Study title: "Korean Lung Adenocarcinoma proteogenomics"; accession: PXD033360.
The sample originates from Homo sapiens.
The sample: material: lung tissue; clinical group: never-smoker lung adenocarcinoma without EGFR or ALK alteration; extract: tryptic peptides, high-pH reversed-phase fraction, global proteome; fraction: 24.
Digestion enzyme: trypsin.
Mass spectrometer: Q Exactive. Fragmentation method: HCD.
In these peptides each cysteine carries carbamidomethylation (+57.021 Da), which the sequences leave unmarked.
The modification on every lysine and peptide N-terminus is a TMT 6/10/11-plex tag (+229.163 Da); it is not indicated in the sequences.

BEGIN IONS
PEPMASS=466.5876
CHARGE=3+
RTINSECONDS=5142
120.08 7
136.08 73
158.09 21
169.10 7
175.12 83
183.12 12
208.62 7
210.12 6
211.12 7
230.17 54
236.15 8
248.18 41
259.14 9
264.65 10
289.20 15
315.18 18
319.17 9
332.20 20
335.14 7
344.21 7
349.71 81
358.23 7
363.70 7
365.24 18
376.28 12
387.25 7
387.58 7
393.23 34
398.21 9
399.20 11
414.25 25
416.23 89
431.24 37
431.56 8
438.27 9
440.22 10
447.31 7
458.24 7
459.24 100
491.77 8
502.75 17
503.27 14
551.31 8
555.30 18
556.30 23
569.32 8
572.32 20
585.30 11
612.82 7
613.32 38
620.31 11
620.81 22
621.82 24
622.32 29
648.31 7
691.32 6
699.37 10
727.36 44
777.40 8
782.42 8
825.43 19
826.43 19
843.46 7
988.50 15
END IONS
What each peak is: y1 175.12, y3 319.17, y4 416.23, y4++ 208.62, y5 572.32, y9++ 503.27, b1 393.23, b2 556.30, b3 613.32, b4 727.36, b5 826.43, b6++ 491.77, y1-NH3 158.09, y4-H2O 398.21, y4-NH3 399.20, y5-NH3 555.30, y8-NH3 825.43, y9-NH3 988.50, a1 365.24, a4 699.37, internal-YGN 335.14, imm(Y) 136.08, tag ion 230.17
Sequence: YYGNVRPSGR [high]
Modifications: only the fixed ones | Chemical formula: C59[13C]4H97N18[15N]O17 | Cleavages seen: 8 of 9 | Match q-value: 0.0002 | Taxon: Homo sapiens | Neutral mass: 1396.741 Da